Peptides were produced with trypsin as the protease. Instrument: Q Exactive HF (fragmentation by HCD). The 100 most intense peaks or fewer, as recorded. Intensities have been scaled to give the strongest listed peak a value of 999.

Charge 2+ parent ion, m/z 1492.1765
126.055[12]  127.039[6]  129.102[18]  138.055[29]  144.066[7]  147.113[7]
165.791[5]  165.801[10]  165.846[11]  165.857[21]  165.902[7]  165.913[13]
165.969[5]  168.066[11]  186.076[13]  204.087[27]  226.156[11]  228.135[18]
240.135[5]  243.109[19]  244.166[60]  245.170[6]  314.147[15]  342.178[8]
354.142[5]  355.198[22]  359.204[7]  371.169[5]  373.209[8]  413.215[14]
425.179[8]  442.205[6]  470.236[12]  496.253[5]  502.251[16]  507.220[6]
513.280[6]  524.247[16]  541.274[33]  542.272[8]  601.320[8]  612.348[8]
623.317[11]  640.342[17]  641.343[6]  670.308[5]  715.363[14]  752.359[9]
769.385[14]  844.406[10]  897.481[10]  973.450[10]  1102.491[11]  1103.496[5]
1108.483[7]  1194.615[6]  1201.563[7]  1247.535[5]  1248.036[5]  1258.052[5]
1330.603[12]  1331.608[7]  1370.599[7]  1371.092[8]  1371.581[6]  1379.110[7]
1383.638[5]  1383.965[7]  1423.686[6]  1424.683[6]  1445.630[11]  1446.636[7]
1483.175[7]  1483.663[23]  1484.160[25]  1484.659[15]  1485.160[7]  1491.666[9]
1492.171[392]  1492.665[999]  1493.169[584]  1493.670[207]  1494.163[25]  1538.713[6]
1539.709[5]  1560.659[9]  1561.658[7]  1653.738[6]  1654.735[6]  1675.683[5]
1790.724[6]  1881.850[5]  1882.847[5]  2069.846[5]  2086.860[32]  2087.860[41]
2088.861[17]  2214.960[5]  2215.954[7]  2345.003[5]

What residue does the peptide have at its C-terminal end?
K (lysine).

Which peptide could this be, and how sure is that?
VQNQAVEKPAENDDDEVEEENVEEPK [99%]

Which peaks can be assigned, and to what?
129.102 [y_1-H2O] | 147.113 [y_1] | 226.156 [y_2-H2O] | 228.135 [b_2] | 243.109 [int(QN)] | 244.166 [y_2] | 245.170 [y_2 M+1] | 314.147 [int(NQA)] | 342.178 [b_3] | 355.198 [y_3-H2O] | 371.169 [int(QNQ)] | 373.209 [y_3] | 413.215 [int(NQAV)] | 442.205 [int(QNQA)] | 470.236 [b_4] | 502.251 [y_4] | 513.280 [a_5] | 524.247 [b_5-NH3] | 541.274 [b_5] | 542.272 [b_5 M+1] | 601.320 [y_5] | 612.348 [a_6] | 623.317 [b_6-NH3] | 640.342 [b_6] | 641.343 [b_6 M+1] | 715.363 [y_6] | 752.359 [b_7-NH3] | 769.385 [b_7] | 844.406 [y_7] | 897.481 [b_8] | 973.450 [y_8] | 1102.491 [y_9] | 1103.496 [y_9 M+1] | 1194.615 [b_11] | 1201.563 [y_10] | 1330.603 [y_11] | 1331.608 [y_11 M+1] | 1370.599 [b_24(2+)] | 1371.092 [b_24(2+) M+1] | 1423.686 [b_13] | 1424.683 [b_13 M+1] | 1445.630 [y_12] | 1446.636 [y_12 M+1] | 1483.175 [prec-H2O(2+)] | 1483.663 [prec-NH3(2+)] | 1484.160 [prec-NH3(2+) M+1] | 1484.659 [prec-NH3(2+) M+2] | 1485.160 [prec-NH3(2+) M+3] | 1492.171 [prec(2+)] | 1492.665 [prec(2+) M+1] | 1493.169 [prec(2+) M+2] | 1493.670 [prec(2+) M+3] | 1538.713 [b_14] | 1539.709 [b_14 M+1] | 1560.659 [y_13] | 1561.658 [y_13 M+1] | 1653.738 [b_15] | 1654.735 [b_15 M+1] | 1675.683 [y_14] | 1881.850 [b_17] | 1882.847 [b_17 M+1] | 2069.846 [y_18-NH3] | 2086.860 [y_18] | 2087.860 [y_18 M+1] | 2088.861 [y_18 M+2] | 2214.960 [y_19] | 2215.954 [y_19 M+1]

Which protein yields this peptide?
DNA-(apurinic or apyrimidinic site) endonuclease (101739740, A0A8R1WKP2), residues 206 to 231.

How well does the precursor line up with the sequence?
Theoretical m/z 1492.1680; mass error +5.7 ppm.

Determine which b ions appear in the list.
b2, b3, b4, b5, b6, b7, b8, b11, b13, b14, b15, b17 and b24.